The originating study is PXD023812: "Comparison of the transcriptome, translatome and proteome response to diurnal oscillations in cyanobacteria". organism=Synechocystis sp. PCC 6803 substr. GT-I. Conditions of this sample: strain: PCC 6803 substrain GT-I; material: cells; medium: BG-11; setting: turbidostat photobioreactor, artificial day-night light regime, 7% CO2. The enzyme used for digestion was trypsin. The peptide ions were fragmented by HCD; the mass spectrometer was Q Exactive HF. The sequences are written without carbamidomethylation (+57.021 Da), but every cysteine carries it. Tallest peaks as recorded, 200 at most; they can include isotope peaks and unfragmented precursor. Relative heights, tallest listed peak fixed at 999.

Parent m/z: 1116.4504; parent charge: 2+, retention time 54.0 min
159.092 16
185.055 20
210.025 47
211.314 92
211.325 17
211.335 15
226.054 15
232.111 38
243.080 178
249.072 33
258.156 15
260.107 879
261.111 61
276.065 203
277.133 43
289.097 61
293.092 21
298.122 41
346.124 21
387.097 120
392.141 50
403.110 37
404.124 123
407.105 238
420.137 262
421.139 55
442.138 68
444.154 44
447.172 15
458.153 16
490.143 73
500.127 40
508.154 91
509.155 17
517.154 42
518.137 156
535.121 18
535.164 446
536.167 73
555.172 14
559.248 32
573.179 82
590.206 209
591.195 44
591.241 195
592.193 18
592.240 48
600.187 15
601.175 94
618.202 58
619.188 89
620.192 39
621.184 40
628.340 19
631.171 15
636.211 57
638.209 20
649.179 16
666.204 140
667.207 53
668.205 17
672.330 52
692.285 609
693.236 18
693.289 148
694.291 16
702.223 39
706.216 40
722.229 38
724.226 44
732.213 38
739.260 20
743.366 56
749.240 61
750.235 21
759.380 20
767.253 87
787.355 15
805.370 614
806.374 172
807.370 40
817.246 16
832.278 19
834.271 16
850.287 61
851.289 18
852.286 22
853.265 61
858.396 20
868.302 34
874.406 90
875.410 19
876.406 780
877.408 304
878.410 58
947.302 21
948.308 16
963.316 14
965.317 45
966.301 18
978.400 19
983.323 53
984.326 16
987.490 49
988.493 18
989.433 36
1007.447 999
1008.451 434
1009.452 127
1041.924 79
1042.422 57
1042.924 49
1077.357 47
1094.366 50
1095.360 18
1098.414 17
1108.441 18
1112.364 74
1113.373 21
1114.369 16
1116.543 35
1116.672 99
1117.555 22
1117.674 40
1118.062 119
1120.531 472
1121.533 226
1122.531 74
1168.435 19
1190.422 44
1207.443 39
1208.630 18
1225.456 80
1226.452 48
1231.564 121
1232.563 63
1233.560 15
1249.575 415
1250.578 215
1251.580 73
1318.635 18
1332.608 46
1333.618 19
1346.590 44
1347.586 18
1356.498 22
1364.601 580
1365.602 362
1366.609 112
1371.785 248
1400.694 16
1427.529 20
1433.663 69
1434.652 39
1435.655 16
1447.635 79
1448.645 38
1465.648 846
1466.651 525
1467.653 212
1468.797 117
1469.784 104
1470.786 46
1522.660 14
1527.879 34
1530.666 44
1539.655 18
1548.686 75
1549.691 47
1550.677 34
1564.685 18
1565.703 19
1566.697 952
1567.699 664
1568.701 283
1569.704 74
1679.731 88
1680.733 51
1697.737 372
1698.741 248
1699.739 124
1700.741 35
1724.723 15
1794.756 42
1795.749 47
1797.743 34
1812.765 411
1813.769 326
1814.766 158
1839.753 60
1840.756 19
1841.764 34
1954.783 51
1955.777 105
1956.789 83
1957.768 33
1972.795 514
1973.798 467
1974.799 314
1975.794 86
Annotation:
- a2, 232.111
- b2-NH3, 243.080
- y2, 249.072
- internal TR, 258.156
- b2, 260.107
- b2 M+1, 261.111
- internal CD, 276.065
- internal QC, 289.097
- internal TDE, 346.124
- a3, 392.141
- b3-NH3, 403.110
- internal QCD, 404.124
- internal CDM, 407.105
- b3, 420.137
- b3 M+1, 421.139
- internal TTDE, 447.172
- internal CDMT, 508.154
- internal CDMT M+1, 509.155
- b4-H2O, 517.154
- b4-NH3, 518.137
- b4, 535.164
- b4 M+1, 536.167
- y5, 591.241
- y5 M+1, 592.240
- a5, 638.209
- b5-NH3, 649.179
- b5, 666.204
- b5 M+1, 667.207
- b5 M+2, 668.205
- y6, 692.285
- y6 M+1, 693.289
- y6 M+2, 694.291
- a6, 739.260
- b6-H2O, 749.240
- b6, 767.253
- y7-H2O, 787.355
- y7, 805.370
- y7 M+1, 806.374
- y7 M+2, 807.370
- b7-H2O, 850.287
- b7-H2O M+1, 851.289
- y8-H2O, 858.396
- b7, 868.302
- y8, 876.406
- y8 M+1, 877.408
- y8 M+2, 878.410
- b8-H2O, 965.317
- b8-NH3, 966.301
- b8, 983.323
- b8 M+1, 984.326
- y9-H2O, 989.433
- y9, 1007.447
- y9 M+1, 1008.451
- y9 M+2, 1009.452
- y18-H2O++, 1041.924
- y18-H2O++ M+1, 1042.422
- y18-H2O++ M+2, 1042.924
- b9-H2O, 1094.366
- b9-H2O M+1, 1095.360
- b9, 1112.364
- b9 M+1, 1113.373
- b9 M+2, 1114.369
- y10, 1120.531
- y10 M+1, 1121.533
- y10 M+2, 1122.531
- b10-H2O, 1207.443
- b10, 1225.456
- b10 M+1, 1226.452
- y11-H2O, 1231.564
- y11-H2O M+1, 1232.563
- y11-H2O M+2, 1233.560
- y11, 1249.575
- y11 M+1, 1250.578
- y11 M+2, 1251.580
- y12-H2O, 1346.590
- y12-H2O M+1, 1347.586
- b11, 1356.498
- y12, 1364.601
- y12 M+1, 1365.602
- y12 M+2, 1366.609
- b12, 1427.529
- y13-H2O, 1447.635
- y13-H2O M+1, 1448.645
- y13, 1465.648
- y13 M+1, 1466.651
- y13 M+2, 1467.653
- y14-H2O, 1548.686
- y14-H2O M+1, 1549.691
- y14, 1566.697
- y14 M+1, 1567.699
- y14 M+2, 1568.701
- y14 M+3, 1569.704
- y15-H2O, 1679.731
- y15-H2O M+1, 1680.733
- y15, 1697.737
- y15 M+1, 1698.741
- y15 M+2, 1699.739
- y15 M+3, 1700.741
- y16-H2O, 1794.756
- y16-H2O M+1, 1795.749
- y16, 1812.765
- y16 M+1, 1813.769
- y16 M+2, 1814.766
- y17-H2O, 1954.783
- y17-NH3, 1955.777
- y17-NH3 M+1, 1956.789
- y17, 1972.795
- y17 M+1, 1973.798
- y17 M+2, 1974.799
- y17 M+3, 1975.794
Call: MQCDMTTDEIMALTRGEDD (99%)
Backbone bonds with an ion: 14 of 18
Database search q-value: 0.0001
Source protein: Ssr6048 protein (ssr6048, Q6YRV6)
Protein's organism: Synechocystis sp.
Stretches of unproven order: M1-Q2, R15-E17